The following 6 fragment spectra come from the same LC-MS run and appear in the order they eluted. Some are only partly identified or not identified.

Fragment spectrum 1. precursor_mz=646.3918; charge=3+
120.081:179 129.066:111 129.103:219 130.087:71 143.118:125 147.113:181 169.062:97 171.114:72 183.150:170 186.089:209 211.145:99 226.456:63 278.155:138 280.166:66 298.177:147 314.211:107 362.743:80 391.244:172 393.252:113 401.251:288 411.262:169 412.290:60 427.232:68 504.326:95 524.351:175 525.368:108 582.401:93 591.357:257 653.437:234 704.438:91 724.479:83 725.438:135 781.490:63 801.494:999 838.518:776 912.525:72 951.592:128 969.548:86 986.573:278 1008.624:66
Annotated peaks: nothing assigned
Best hit: unassigned

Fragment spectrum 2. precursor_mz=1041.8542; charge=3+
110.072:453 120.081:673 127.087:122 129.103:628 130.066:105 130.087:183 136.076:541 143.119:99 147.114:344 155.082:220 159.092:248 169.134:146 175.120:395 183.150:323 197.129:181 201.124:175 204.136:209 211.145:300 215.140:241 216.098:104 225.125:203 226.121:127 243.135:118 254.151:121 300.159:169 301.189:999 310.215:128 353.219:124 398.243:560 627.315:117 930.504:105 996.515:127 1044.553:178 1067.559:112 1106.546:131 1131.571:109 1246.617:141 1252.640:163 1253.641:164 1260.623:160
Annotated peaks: {"imm(H)": 110.072, "imm(F)": 120.081, "a2": 127.087, "y1-H2O": 129.103, "y1-NH3": 130.087, "imm(Y)": 136.076, "y1": 147.114, "b2": 155.082, "imm(W)": 159.092, "internal PV-CO": 169.134, "internal PL-CO": 183.150, "internal PV": 197.129, "y2": 204.136, "internal PL": 211.145, "internal TN": 216.098, "internal VPG": 254.151, "internal LAD": 300.159, "y3": 301.189, "y9": 996.515, "y10": 1067.559, "y11": 1253.641, "b12": 1260.623}
Best hit: GPLDNLVDHLADPVNNNAWAYATNFVPGK selected as M+1 [probable]

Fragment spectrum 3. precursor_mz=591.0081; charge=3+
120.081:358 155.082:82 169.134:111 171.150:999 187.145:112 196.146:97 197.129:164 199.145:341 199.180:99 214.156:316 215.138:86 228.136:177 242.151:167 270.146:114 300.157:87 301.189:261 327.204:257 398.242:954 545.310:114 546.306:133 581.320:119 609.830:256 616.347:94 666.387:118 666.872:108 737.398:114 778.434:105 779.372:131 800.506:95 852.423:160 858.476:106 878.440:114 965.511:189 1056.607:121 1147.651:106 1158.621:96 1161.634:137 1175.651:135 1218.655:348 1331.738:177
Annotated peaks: {"imm(F)": 120.081, "internal GP": 155.082, "internal PV-CO": 169.134, "a2": 171.150, "internal PV": 197.129, "b2": 199.145, "internal QI-CO": 214.156, "internal VQ": 228.136, "internal QI": 242.151, "y3": 301.189, "b3": 327.204, "y4": 398.242, "y5": 545.310, "y11^2": 581.320, "y12^2": 609.830, "y6": 616.347, "y15-NH3^2": 778.434, "y8": 852.423, "y9": 965.511, "b10": 1056.607, "y11": 1161.634, "y12": 1218.655, "y13": 1331.738}
Best hit: VVQIIGPVLDVAFPPGK and a sodium ion in place of a proton (+21.982 Da), position not fixed by the fragments [probable]

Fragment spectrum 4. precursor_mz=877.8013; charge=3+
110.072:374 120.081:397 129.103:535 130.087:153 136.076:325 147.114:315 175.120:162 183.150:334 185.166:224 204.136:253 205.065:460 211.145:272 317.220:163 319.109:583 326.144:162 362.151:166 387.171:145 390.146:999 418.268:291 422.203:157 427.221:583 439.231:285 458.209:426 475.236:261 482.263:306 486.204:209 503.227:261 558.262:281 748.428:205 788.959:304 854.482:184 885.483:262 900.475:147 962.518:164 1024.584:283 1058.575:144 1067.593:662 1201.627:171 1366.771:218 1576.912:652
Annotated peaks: {"imm(H)": 110.072, "imm(F)": 120.081, "y1-H2O": 129.103, "y1-NH3": 130.087, "y1": 147.114, "a2": 185.166, "internal TTVH": 439.231, "y7": 748.428, "y8": 885.483, "y10-H2O": 1067.593, "b11": 1201.627}
Best hit: VIN[+0.9840]DRFGIVEGLMTTVHSLTATQK [unlikely] or VIN[+0.9840]DRFGIVEGLMTTVHSITATQK [unlikely]
Mass alone cannot separate the I and L versions.

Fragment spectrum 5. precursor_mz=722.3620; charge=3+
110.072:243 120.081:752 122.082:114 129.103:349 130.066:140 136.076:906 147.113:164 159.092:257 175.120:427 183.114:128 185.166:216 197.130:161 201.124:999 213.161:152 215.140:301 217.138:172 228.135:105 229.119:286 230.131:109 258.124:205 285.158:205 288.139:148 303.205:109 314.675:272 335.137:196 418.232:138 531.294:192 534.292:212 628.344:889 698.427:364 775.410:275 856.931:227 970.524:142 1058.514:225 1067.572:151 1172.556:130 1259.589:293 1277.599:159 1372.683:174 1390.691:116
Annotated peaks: {"imm(F)": 120.081, "imm(Y)": 136.076, "y1": 175.120, "internal IV-CO": 185.166, "a2": 201.124, "internal IV": 213.161, "internal NI": 228.135, "b2": 229.119, "internal GNI": 285.158, "y6^2": 314.675, "internal YGN": 335.137, "y5": 531.294, "y6": 628.344, "b7": 775.410, "y10-H2O": 1058.514, "y12-H2O": 1172.556, "y13-H2O": 1259.589, "y13": 1277.599, "b14-H2O": 1372.683, "b14": 1390.691}
Best hit: DLYGNIVLSGGST[-18.0106]MFPGIADR [unlikely] or DLYGNIVLSGGS[-18.0106]TMFPGIADR [unlikely] or DLYGNIVLS[-18.0106]GGSTMFPGIADR [unlikely]
These differ only in where the modification sits.

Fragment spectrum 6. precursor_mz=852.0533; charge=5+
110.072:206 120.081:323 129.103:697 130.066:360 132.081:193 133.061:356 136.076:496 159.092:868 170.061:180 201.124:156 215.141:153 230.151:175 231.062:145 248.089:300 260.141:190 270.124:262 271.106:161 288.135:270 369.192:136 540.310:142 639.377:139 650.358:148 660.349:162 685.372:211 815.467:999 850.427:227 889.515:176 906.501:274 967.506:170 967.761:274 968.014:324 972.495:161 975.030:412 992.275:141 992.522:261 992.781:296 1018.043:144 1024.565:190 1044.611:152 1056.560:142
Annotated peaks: {"imm(H)": 110.072, "imm(F)": 120.081, "imm(W)": 159.092, "internal TV": 201.124, "internal TK": 230.151, "a2": 260.141, "b2-H2O": 270.124, "b2": 288.135, "b3-H2O": 369.192, "y18^3": 650.358, "y7": 815.467, "y17^2": 906.501, "y18^2": 975.030, "y19^2": 1024.565, "y9": 1044.611}
Best hit: WTVSEVAESVKEDFGSIDILVHSLANGPEVTKPLLETSR selected as M+3 [possible]

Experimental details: Proteins were proteolysed with trypsin. Peptides were fragmented with HCD.